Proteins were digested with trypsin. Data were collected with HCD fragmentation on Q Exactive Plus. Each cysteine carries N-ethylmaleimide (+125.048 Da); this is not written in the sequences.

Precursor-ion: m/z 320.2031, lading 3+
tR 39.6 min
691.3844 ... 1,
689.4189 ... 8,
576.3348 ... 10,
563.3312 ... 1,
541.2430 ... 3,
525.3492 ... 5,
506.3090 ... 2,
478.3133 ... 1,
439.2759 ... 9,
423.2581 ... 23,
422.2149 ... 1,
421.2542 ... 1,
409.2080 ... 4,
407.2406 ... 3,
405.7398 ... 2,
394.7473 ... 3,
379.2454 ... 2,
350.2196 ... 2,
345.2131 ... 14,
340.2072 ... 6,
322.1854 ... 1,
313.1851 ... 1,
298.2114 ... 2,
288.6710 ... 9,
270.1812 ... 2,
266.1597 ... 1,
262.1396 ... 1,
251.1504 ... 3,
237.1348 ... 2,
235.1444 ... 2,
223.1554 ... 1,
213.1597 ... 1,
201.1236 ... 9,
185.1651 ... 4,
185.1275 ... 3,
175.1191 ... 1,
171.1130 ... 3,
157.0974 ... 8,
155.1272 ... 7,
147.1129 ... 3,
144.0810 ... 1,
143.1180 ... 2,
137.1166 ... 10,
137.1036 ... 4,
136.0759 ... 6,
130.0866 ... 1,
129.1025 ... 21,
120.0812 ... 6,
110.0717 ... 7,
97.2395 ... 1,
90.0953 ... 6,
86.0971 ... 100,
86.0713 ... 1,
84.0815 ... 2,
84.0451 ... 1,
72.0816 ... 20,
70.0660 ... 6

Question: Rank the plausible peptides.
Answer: LGVLHVGQK[+8.0142]
Conf.: firm

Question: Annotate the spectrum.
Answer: 86.0971 is immonium L/I, 423.2581 is y8++, 129.1025 is internal GV-CO, 72.0816 is immonium V, 345.2131 is y6++, 576.3348 is y5, 137.1166 is y1-H2O, 288.6710 is y5++, 439.2759 is y4, 157.0974 is internal GV, 689.4189 is y6, 155.1272 is y1, 110.0717 is immonium H, 340.2072 is y3, 185.1651 is internal VL-CO, 407.2406 is internal GVLH, 251.1504 is internal LH, 394.7473 is y7++, 171.1130 is b2, 143.1180 is a2, 350.2196 is internal VLH, 237.1348 is internal HV, 270.1812 is b3, 213.1597 is internal VL, 422.2149 is internal HVGQ, 84.0451 is immonium Q-NH3, 223.1554 is internal LH-CO, 266.1597 is y2-NH3

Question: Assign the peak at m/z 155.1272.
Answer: m/z 155.1272 is due to y1, that is, the last residue (K), charge 1+.

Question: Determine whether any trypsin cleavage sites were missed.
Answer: No, none.

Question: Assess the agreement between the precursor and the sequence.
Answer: Calc. m/z 320.2023, error +2.5 ppm.

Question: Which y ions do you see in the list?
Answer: y1, y3, y4, y5, y6, y7 and y8.